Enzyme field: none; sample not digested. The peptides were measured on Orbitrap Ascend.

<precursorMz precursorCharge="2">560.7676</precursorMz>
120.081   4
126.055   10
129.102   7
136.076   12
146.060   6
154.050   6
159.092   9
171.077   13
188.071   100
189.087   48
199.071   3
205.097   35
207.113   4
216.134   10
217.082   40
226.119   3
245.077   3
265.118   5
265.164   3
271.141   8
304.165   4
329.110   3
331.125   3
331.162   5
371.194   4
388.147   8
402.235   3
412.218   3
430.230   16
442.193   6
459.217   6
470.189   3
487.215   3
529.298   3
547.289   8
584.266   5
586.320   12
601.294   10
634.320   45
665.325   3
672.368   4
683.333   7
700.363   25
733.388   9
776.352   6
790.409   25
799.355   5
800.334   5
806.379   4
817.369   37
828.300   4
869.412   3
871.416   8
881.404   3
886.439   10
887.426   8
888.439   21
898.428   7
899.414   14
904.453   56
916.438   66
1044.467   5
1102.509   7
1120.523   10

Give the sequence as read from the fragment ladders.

Precursor m/z = 560.7676, charge = 2+, neutral mass = 1119.521 Da.

In the y series, reading runs from the C-terminus and begins at water plus a proton (19.018):
y1 205.097: +186.079 = W
y2 304.165: +99.068 = V
y4 547.289: +243.124 = a gap consistent with D + K, or R + S
y5 634.320: +87.031 = S
y6 733.388: +99.068 = V
y7 790.409: +57.021 = G
y8 904.453: +114.044 = N
Delta (MH+ - last y): 216.07 = a gap consistent with C + L/I, or D + T, or E + S

b series from the N-terminal end, starting value H+ (1.007):
b2 217.082: +216.075 = a gap consistent with C + L/I, or D + T, or E + S
b3 331.125: +114.043 = N
b4 388.147: +57.022 = G
b5 487.215: +99.068 = V
b 817.369: +330.154 = an unassigned stretch
b 916.438: +99.069 = V
Subtracting water and the last b ion from MH+: 186.08 = W

Combined: [216.075 Da]NGVS[243.124 Da]VW. These steps give only the mass of each gap.

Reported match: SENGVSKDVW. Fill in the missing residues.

- SE: calculated 216.075, observed 216.075
- KD: calculated 243.122, observed 243.124
Peptide mass: 1119.520 Da (calculated).

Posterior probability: 99%
Assignments: 159.092 -> imm(W), 189.087 -> a2+, 199.071 -> b2-H2O+, 205.097 -> y1+, 216.134 -> internal SK, 217.082 -> b2+, 271.141 -> internal NGV, 304.165 -> y2+, 331.125 -> b3+, 331.162 -> internal SKD, 388.147 -> b4+, 430.230 -> internal VSKD, 459.217 -> a5+, 470.189 -> b5-NH3+, 487.215 -> b5+, 547.289 -> y4+, 634.320 -> y5+, 733.388 -> y6+, 790.409 -> y7+, 799.355 -> b8-H2O+, 817.369 -> b8+, 886.439 -> y8-H2O+, 887.426 -> y8-NH3+, 888.439 -> a9+, 898.428 -> b9-H2O+, 899.414 -> b9-NH3+, 904.453 -> y8+, 916.438 -> b9+, 1120.523 -> parent+